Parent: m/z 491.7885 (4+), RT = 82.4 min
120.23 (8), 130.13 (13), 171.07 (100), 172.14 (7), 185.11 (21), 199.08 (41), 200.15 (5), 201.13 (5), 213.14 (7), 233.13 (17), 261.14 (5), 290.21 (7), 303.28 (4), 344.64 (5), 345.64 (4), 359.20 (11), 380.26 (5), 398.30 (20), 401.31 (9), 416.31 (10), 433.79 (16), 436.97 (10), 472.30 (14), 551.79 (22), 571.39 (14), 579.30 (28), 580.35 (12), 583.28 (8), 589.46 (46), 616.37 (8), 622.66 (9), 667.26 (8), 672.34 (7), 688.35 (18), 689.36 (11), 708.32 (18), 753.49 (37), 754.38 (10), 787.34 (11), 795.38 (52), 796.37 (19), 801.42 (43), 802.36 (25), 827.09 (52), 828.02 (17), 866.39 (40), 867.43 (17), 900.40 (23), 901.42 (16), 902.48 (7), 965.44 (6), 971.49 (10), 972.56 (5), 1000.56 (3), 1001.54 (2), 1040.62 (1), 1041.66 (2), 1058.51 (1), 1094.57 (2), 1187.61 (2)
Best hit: VVLFGK(+42.01)LAEVASEYLRK, 0.85
Modifications: acetylation on K6
Formula: C92H150N22O25
Calculated mass: 1963.1142 Da
Mass error: +5.4 ppm
Explained intensity: 63%
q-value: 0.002
Matched peaks:
120.23 8 ?
130.13 13 y1-NH3
171.07 100 a2
172.14 7 ?
185.11 21 ?
199.08 41 b2
200.15 5 ?
201.13 5 ?
213.14 7 ?
233.13 17 ?
261.14 5 ?
290.21 7 y4²⁺
303.28 4 y2
344.64 5 ?
345.64 4 ?
359.20 11 ?
380.26 5 ?
398.30 20 y6²⁺ or y3-H2O
401.31 9 ?
416.31 10 y3
433.79 16 y7²⁺
436.97 10 ?
472.30 14 ?
551.79 22 y14³⁺
571.39 14 ?
579.30 28 y4
580.35 12 y4 isotope
583.28 8 y10²⁺
589.46 46 y15³⁺
616.37 8 ?
622.66 9 y16³⁺
667.26 8 ?
672.34 7 ?
688.35 18 ?
689.36 11 ?
708.32 18 y5
753.49 37 y13²⁺
754.38 10 ?
787.34 11 ?
795.38 52 y6
796.37 19 y6 isotope
801.42 43 ?
802.36 25 ?
827.09 52 y14²⁺
828.02 17 ?
866.39 40 y7
867.43 17 y7 isotope
900.40 23 b16-H2O²⁺
901.42 16 ?
902.48 7 ?
965.44 6 y8
971.49 10 ?
972.56 5 ?
1000.56 3 ?
1001.54 2 ?
1040.62 1 ?
1041.66 2 ?
1058.51 1 ?
1094.57 2 y9
1187.61 2 ?

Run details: Digestion enzyme: trypsin. The measurements used Orbitrap Fusion as the mass spectrometer and HCD for fragmentation. Fragment m/z values are accurate only to about 0.5.